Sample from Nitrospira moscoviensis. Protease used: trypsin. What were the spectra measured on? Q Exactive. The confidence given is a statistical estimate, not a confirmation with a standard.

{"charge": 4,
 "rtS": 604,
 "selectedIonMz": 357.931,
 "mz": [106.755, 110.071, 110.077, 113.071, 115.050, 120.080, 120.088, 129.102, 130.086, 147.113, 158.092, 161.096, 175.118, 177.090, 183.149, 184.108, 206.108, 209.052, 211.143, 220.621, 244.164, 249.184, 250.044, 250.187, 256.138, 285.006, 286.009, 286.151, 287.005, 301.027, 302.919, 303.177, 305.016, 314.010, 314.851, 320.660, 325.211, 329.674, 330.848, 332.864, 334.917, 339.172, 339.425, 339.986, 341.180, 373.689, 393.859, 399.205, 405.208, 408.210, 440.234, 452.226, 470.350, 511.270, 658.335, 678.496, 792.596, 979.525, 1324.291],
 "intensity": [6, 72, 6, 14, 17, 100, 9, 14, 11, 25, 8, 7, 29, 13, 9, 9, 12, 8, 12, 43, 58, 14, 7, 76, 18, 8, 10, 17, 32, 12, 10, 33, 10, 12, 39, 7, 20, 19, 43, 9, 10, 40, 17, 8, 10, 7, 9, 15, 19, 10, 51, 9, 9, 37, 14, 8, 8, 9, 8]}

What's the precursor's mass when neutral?
M = (m/z − 1.00728) × 4 = 1427.695 Da.

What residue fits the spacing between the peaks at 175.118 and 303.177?
They sit 128.059 apart, and that matches glutamine (Q) (residue mass 128.059).

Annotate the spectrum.
175.118 [y1 +R] | 303.177 [y2 +Q] | 440.234 [y3 +H] | 220.621 [y3 2+] | 511.270 [y4 +A] | 256.138 [y4 2+] | 658.335 [y5 +F] | 329.674 [y5 2+] | 405.208 [y10 3+] | 115.050 [b2 +GG] | 158.092 [y1-NH3] | 286.151 [y2-NH3] | 110.071 [immonium H] | 120.080 [immonium F]

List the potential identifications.
GGTNRPTSFAHQR (99%)

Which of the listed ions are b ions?
b2.

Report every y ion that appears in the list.
y1, y2, y3, y4, y5 and y10.